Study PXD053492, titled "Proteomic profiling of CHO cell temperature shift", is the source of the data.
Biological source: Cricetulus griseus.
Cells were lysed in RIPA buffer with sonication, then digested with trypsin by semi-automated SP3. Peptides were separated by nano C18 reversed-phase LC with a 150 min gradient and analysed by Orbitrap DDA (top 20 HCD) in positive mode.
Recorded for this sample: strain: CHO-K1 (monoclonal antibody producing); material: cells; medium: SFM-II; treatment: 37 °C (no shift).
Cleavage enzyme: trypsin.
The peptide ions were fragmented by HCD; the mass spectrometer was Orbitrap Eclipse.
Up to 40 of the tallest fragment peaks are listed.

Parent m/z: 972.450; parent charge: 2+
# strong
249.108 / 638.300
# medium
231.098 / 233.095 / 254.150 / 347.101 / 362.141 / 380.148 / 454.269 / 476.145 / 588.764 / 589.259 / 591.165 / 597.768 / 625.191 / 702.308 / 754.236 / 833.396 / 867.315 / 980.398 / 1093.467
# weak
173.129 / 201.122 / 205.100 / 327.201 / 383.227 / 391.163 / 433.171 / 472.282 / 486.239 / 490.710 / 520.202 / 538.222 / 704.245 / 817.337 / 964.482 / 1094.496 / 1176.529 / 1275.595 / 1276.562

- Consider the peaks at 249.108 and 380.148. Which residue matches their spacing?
  They sit 131.040 apart, and that matches methionine (M) (residue mass 131.040).

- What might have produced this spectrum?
  1. YDC[Carbamidomethyl]GEEILITVLSAMTE: 99%

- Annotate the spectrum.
  173.129 -> internal-TV-CO, 201.122 -> internal-TV, 205.100 -> internal-MT-CO, 231.098 -> y2-H2O, 233.095 -> internal-MT, 249.108 -> y2, 347.101 -> internal-C[Carbamidomethyl]GE, 362.141 -> y3-H2O, 380.148 -> y3, 391.163 -> internal-SAMT, 433.171 -> y4-H2O, 476.145 -> internal-C[Carbamidomethyl]GEE, 520.202 -> y5-H2O, 538.222 -> y5, 625.191 -> b5, 754.236 -> b6, 833.396 -> y8-H2O, 867.315 -> b7, 980.398 -> b8, 1093.467 -> b9, 1176.529 -> b10-H2O, 1275.595 -> b11-H2O

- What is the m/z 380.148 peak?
  For m/z 380.148, the assignment is y3: the last 3 residues (MTE), charge 1+.

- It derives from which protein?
  Eukaryotic translation initiation factor 5A (Eif5a, A0A8C2MWQ9), residues 127 to 143.

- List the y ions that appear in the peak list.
  y2, y3 and y5.

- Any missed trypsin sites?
  No missed sites.